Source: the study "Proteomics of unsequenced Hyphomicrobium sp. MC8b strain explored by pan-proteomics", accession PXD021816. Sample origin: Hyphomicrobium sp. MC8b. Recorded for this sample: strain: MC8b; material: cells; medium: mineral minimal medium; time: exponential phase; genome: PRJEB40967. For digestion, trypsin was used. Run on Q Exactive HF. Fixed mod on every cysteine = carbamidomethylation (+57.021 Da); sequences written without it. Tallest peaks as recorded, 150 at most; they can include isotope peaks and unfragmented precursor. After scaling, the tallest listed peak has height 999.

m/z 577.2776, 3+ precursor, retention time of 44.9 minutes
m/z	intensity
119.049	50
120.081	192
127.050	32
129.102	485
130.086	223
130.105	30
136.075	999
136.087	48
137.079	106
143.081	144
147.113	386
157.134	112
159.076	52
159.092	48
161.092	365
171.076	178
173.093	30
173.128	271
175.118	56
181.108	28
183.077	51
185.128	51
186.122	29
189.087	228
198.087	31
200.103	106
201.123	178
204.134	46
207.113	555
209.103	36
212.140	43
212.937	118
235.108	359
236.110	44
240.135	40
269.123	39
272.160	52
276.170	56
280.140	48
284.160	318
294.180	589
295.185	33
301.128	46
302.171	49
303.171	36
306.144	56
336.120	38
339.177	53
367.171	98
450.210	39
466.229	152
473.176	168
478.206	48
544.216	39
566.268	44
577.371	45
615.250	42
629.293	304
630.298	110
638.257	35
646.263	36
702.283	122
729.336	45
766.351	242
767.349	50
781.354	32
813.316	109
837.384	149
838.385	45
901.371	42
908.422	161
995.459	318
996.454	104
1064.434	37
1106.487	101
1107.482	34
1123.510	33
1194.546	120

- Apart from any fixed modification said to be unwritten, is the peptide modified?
  Modifications to report: none.

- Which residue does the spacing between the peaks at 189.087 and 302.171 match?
  The gap equals 113.084 and corresponds to leucine or isoleucine (L/I), which has a residue mass of 113.084.

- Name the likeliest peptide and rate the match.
  TSLAYAQSAAHYGDFK (confidence 0.99)

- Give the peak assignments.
  Y immonium (136.08) | y2 (294.18) | int(AY-CO) (207.11) | y1-H2O (129.10) | y1 (147.11) | a2 (161.09) | int(AY) (235.11) | b3-H2O (284.16) | y9 (995.46) | y5 (629.29) | int(SL-CO) (173.13) | y6 (766.35) | b2 (189.09) | y1-NH3 (130.09) | F immonium (120.08) | int(SL) (201.12) | b2-H2O (171.08) | int(HYGD) (473.18) | y8 (908.42) | y4 (466.23) | y7 (837.38) | int(AA) (143.08) | y11 (1194.55) | int(LA-CO) (157.13) | y5 M+1 (630.30) | Y immonium M+1 (137.08) | int(AQ) (200.10) | y9 M+1 (996.45) | y10-NH3 (1106.49) | int(SAAH) (367.17) | y2-H2O (276.17) | y5-H2O++ (306.14) | int(SA) (159.08) | int(SLA) (272.16) | int(LA) (185.13) | y6 M+1 (767.35) | b3 (302.17) | int(AAH) (280.14) | int(HY) (301.13) | y7 M+1 (838.39) | int(AY) M+1 (236.11) | int(YGD) (336.12) | int(AH) (209.10) | y10-NH3 M+1 (1107.48) | y2 M+1 (295.19) | y10 (1123.51) | y1-H2O M+1 (130.11) | int(AH-CO) (181.11)

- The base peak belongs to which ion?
  That peak, m/z 136.075, is Y immonium: the immonium ion of tyrosine.

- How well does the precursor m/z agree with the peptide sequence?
  Since the calculated m/z is 577.2775, the error works out to +0.1 ppm.

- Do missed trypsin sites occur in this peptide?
  None were missed.

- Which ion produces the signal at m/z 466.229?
  The peak at m/z 466.229 is the ion y4, which here means the last 4 residues (GDFK), charge 1+.